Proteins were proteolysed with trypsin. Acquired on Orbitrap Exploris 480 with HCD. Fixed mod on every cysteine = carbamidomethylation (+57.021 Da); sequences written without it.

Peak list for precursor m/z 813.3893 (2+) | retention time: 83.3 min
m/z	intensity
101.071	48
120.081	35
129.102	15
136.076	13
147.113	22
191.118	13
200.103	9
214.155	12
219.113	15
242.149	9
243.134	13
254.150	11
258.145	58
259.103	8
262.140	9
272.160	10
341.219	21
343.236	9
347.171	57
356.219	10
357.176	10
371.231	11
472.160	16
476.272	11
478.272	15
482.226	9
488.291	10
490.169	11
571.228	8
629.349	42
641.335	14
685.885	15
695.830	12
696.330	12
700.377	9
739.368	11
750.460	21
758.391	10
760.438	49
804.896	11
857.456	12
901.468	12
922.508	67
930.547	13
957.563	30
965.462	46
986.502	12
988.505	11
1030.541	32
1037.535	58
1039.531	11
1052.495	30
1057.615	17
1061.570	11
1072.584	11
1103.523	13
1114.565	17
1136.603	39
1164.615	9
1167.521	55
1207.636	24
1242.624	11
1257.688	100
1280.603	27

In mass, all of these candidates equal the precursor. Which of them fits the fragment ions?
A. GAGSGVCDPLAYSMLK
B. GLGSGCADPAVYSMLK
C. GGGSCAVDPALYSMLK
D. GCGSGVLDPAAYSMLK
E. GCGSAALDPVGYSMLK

C, i.e. GGGSCAVDPALYSMLK. Matched b and y fragment ions: 5 for A, 3 for B, 9 for C, 4 for D and 3 for E.

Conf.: 0.99
Annotated peaks:
ion	m/z
y1-H2O	129.102
imm. Y	136.076
y1	147.113
b4	259.103
b6-H2O	472.160
y4	478.272
b6	490.169
b7-H2O	571.228
y5	641.335
y8	922.508
y9	1037.535
y10	1136.603
y11	1207.636
Probably mixed in: FAQIDSPESGIM[Oxidation]TSK (2+, m/z 813.89): b2 219.113, b3 347.171, y4 482.226, y7 739.368, y9 965.462, y10 1052.495, y11 1167.521, y12 1280.603